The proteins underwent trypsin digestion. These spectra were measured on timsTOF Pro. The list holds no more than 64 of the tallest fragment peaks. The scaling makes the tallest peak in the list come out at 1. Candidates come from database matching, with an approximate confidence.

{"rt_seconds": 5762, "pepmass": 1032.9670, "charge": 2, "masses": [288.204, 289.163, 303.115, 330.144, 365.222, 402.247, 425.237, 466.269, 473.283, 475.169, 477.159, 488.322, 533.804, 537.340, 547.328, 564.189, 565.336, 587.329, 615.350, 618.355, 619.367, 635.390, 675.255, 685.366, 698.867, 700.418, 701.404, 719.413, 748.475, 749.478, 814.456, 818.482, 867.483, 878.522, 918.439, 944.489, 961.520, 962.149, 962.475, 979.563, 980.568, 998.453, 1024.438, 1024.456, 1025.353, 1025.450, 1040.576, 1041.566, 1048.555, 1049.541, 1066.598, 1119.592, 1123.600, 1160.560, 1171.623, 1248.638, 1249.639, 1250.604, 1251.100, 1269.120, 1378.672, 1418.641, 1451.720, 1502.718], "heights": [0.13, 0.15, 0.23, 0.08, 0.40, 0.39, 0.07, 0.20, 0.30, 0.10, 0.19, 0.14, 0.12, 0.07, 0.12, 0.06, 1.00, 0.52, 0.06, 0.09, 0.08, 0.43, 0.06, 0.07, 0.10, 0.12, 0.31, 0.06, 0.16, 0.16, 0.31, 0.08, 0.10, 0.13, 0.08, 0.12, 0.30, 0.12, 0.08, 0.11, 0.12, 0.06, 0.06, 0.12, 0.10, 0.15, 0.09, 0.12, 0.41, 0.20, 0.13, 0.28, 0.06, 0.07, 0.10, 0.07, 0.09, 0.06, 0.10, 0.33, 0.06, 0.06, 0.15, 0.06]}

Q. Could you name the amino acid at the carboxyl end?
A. Arginine (R).

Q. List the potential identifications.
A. C(+71.04)QC(+71.04)SDSQMYEIFSIIR, 99%

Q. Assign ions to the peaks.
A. 288.204 -> y2 | 303.115 -> b2 | 477.159 -> b3 | 488.322 -> y4 | 564.189 -> b4 | 635.390 -> y5 | 748.475 -> y6 | 1024.456 -> precursor-NH3++ | 1025.353 -> b8 | 1040.576 -> y8 | 1171.623 -> y9

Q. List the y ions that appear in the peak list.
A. y2, y4, y5, y6, y8 and y9.

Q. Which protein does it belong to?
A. Dihydropyrimidinase-related protein 4 (DPYSL4, O14531), residues 174 to 189.

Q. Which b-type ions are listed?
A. b2, b3, b4 and b8.